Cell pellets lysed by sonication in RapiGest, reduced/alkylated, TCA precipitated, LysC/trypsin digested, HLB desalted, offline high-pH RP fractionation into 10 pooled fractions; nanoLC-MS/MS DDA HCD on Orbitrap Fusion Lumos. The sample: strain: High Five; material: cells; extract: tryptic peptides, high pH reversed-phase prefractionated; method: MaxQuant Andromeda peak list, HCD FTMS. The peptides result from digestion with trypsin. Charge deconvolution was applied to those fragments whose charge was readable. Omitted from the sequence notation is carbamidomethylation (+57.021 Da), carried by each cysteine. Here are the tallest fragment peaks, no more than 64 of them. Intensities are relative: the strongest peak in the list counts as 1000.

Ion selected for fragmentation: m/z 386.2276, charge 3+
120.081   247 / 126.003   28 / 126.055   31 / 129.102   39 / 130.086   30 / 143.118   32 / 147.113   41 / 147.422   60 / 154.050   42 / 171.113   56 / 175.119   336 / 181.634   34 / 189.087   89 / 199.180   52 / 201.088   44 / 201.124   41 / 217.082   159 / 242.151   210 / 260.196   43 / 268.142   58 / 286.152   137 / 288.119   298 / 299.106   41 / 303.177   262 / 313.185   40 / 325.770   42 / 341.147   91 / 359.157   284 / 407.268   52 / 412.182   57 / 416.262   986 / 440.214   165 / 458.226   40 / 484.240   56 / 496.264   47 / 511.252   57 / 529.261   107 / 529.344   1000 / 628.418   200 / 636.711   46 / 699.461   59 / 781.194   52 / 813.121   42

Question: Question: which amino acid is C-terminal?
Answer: Residue: arginine (R).

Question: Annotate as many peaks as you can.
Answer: 175.119 is y1, 303.177 is y2, 416.262 is y3, 529.344 is y4, 628.418 is y5, 217.082 is b2, 288.119 is b3, 359.157 is b4, 458.226 is b5, 529.261 is b6, 286.152 is y2-NH3, 341.147 is b4-H2O, 440.214 is b5-H2O, 511.252 is b6-H2O, 189.087 is a2, 143.118 is int. AV-CO, 171.113 is int. AV, 201.088 is int. EA, 242.151 is int. LQ, 313.185 is int. AAVA

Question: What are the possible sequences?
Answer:
#1 SEAAVAVLLQR [0.99]